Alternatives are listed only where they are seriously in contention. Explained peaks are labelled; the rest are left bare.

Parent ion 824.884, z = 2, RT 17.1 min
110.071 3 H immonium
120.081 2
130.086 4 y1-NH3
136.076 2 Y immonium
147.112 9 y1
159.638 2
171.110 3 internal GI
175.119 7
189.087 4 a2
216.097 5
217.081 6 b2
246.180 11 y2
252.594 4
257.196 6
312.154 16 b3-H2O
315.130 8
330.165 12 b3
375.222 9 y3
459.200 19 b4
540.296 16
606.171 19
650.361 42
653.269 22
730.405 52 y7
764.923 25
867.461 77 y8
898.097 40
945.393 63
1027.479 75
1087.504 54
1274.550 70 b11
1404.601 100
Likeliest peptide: DTIEYC[Carbamidomethyl]HGQGIEVK
How sure: 0.99
Modifications: carbamidomethylation on C6 | Molecular formula: C70H109N19O25S | Matched intensity: 38% | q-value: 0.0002

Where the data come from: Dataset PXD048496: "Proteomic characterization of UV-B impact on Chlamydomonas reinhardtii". In terms of species, the sample is from Chlamydomonas reinhardtii. Experimental condition: material: cells, membrane-enriched pellet; treatment: UV-B; time: 16 h; medium: High Salt Medium. Peptides were produced with trypsin as the protease. The instrument was Q Exactive HF.